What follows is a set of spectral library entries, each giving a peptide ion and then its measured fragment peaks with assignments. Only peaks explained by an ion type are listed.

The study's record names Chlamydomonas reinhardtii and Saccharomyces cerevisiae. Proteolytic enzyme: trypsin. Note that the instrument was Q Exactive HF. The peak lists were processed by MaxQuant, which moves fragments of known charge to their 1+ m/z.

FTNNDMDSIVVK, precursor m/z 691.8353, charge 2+
    120.081|10000 = imm. F
    129.102|5630 = y1-H2O
    130.086|2406 = y1-NH3
    147.113|5615 = y1
    221.129|3679 = a2
    231.113|938 = b2-H2O
    246.182|2200 = y2
    249.124|1682 = b2
    345.250|1769 = y3
    545.368|1555 = y5
    660.391|1714 = y6
    791.431|2388 = y7
    906.464|1903 = y8
    1020.500|1394 = y9
    1117.521|906 = y10-NH3
    1134.542|1978 = y10
Probability: 99%

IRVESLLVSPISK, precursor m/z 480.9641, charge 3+
    129.102|1139 = y1-H2O
    130.087|278 = y1-NH3
    147.113|751 = y1
    157.097|385 = int(SP-CO)
    159.113|429 = int(VS-CO)
    173.129|487 = int(SL-CO)
    183.149|715 = int(PI-CO)
    185.092|522 = int(SP)
    185.165|931 = int(LV-CO)
    187.108|605 = int(VS)
    201.123|571 = int(SL)
    211.144|515 = int(PI)
    213.160|362 = int(LV)
    216.134|582 = y2-H2O
    222.645|509 = y4^2
    229.116|350 = int(VE)
    234.145|2930 = y2
    270.192|314 = b2
    280.165|511 = int(SPI-H2O)
    284.163|273 = b5-H2O^2
    298.176|952 = int(SPI)
    347.230|493 = y3
    385.208|374 = int(SPIS)
    426.270|303 = y4-H2O
    444.282|5537 = y4
    498.305|1057 = b4
    513.305|623 = y5-H2O
    531.313|5908 = y5
    557.339|781 = a5
    567.325|2048 = b5-H2O
    585.335|5088 = b5
    612.369|342 = y6-H2O
    630.382|5991 = y6
    670.425|4956 = a6
    680.411|548 = b6-H2O
    698.419|10000 = b6
    743.468|1942 = y7
    783.508|1395 = a7
    811.503|4568 = b7
Probability: 99%

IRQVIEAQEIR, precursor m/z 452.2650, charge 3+
    101.071|856 = imm. Q
    102.055|1513 = imm. E
    158.093|682 = y1-NH3
    175.119|4065 = y1
    270.192|644 = b2
    288.203|4256 = y2
    398.251|2559 = b3
    417.246|2237 = y3
    469.324|3387 = a4
    497.319|10000 = b4
    527.293|1152 = y4-H2O
    528.280|1409 = y4-NH3
    545.303|3265 = y4
    582.408|2409 = a5
    610.402|2663 = b5
    616.342|5286 = y5
    711.450|599 = a6
    727.372|1392 = y6-H2O
    728.362|1184 = y6-NH3
    739.447|2838 = b6
    745.384|6134 = y6
Probability: 99%

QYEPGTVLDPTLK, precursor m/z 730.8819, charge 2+
    101.071|1019 = a1
    102.055|2095 = imm. E
    129.103|4740 = y1-H2O
    130.087|1665 = y1-NH3
    136.076|3567 = imm. Y
    147.113|2987 = y1
    264.134|3155 = a2
    274.118|1647 = b2-H2O
    275.103|1648 = b2-NH3
    292.129|2654 = b2
    403.161|2393 = b3-H2O
    404.144|996 = b3-NH3
    421.171|2532 = b3
    440.284|1106 = y4-H2O
    458.297|10000 = y4
    511.797|1056 = y10-H2O^2
    573.323|1467 = y5
    583.310|1865 = int(PGTVLD)
    686.407|2240 = y6
    785.470|989 = y7
    943.542|1215 = y9
    985.462|924 = b9-H2O
    1040.600|7370 = y10
Probability: 99%

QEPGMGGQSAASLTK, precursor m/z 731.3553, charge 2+
    101.071|730 = a1
    104.053|769 = imm. M
    129.102|2397 = y1-H2O
    130.086|747 = y1-NH3
    147.113|1758 = y1
    230.113|1798 = a2
    240.098|1556 = b2-H2O
    241.081|708 = b2-NH3
    248.161|992 = y2
    258.108|1173 = b2
    395.154|825 = b4-NH3
    572.339|1115 = y6-H2O
    677.377|735 = y7
    862.463|870 = y9
    919.482|2712 = y10
    1050.523|527 = y11
    1107.548|614 = y12
    1204.599|10000 = y13
Probability: 99%